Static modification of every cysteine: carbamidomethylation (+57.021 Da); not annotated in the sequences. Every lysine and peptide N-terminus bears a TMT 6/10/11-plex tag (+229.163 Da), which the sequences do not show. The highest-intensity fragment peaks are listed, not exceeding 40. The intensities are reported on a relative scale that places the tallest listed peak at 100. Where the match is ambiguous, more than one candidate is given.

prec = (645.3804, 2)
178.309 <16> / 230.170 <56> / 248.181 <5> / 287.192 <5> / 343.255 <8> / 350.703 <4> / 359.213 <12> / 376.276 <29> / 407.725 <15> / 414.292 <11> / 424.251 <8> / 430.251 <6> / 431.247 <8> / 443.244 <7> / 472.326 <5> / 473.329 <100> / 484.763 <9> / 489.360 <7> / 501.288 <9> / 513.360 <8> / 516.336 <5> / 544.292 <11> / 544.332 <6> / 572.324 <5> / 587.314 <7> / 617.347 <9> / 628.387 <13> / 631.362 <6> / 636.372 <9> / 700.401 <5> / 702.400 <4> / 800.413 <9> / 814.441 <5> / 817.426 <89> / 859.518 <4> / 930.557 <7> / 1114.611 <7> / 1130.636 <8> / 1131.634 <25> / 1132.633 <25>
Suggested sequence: GSGISADPK - secure
Formula: C50[13C]8H98N12[15N]2O18 | Theoretical neutral mass: 1288.7393 Da | Error: +5.4 ppm | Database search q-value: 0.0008 | Neutral mass: 1288.746 Da | Peptide ends: one end was not made by the enzyme | Order taken from the database: S2-G3
Peak annotations: y2 (473.33) | b7 (817.43) | cleaved tag (230.17) | y1 (376.28) | precursor-H2O(2+) (636.37) | b3 (431.25) | b4 (544.33) | b5 (631.36) | a4 (516.34) | b1 (287.19) | y6 (859.52) | b6 (702.40)

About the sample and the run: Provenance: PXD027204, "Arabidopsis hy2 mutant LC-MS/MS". Biological source: Arabidopsis thaliana. Conditions of this sample: strain: Col-4; material: seedlings; genotype: wild type; medium: half-strength Murashige and Skoog, 1% sucrose, agar; fraction: 5. Digestion: trypsin. Instrument: Orbitrap Fusion Lumos; fragmentation: HCD.